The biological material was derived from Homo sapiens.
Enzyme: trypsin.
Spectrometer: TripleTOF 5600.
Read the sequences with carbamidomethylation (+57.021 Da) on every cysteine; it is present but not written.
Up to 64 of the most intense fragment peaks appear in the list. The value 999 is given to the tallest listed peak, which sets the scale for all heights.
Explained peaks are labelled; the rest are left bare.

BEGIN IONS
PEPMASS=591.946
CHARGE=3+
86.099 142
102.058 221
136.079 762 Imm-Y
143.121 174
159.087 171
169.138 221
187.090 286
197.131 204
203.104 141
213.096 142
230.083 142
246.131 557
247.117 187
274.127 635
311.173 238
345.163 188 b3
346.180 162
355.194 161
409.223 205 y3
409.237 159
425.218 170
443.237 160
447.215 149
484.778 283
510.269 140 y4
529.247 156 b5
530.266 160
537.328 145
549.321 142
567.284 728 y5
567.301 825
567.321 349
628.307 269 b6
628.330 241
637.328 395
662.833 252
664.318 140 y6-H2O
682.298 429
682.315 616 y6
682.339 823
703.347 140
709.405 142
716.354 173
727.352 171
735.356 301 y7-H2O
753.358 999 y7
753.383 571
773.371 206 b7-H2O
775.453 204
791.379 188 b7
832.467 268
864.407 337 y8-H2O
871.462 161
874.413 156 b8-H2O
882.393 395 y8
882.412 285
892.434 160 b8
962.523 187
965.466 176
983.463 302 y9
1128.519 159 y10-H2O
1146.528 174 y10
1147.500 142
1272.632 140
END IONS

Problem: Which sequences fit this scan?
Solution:
  SWASPVYTEADGTFSR	secure

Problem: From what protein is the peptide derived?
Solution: Isoform 3 of LIM domain only protein 7 (LMO7, Q8WWI1-3), residues 342 to 357.

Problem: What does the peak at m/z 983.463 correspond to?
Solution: The signal at m/z 983.463 corresponds to y9, namely the last 9 residues (TEADGTFSR), charge 1+.

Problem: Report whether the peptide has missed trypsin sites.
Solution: Missed sites: 0.

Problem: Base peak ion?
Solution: m/z 753.358: y7, the last 7 residues (ADGTFSR), charge 1+.